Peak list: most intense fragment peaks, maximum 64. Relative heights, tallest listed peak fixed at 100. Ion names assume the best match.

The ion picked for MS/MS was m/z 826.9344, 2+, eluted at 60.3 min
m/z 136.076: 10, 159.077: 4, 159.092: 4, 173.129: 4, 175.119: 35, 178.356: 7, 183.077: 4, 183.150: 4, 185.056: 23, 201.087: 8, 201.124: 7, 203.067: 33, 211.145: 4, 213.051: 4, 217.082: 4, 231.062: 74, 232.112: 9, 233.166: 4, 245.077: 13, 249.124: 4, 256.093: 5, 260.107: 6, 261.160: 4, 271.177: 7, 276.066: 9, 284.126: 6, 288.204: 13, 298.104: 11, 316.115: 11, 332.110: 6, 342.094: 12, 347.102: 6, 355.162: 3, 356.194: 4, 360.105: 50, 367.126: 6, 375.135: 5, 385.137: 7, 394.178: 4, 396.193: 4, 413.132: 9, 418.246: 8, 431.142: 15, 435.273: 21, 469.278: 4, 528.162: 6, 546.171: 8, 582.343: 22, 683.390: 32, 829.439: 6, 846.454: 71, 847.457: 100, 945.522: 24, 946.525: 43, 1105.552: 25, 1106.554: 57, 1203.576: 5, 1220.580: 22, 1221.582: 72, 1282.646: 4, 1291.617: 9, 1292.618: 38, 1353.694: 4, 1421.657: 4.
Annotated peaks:
mz,ion
175.119,y(1)
288.204,y(2)
1282.646,y(11)
1353.694,y(12)
201.124,b(2)
271.177,y(2)-NH3
173.129,a(2)
136.076,immonium Y
Sequence: SLVAGSLDQLYSMLR - weak, 55%

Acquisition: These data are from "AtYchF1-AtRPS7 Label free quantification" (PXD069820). The sample material stems from Arabidopsis thaliana. Label-free proteomics of Arabidopsis seedlings overexpressing AtYchF1 or AtRPS7 in their respective knockdown mutant backgrounds. Lines expressing interaction-deficient mutant forms are included to assess the functional significance of the YchF1–RPS7 interaction, with Columbia wild type as a control. The digestion used trypsin. How were the spectra acquired? On Orbitrap Fusion Lumos, using HCD.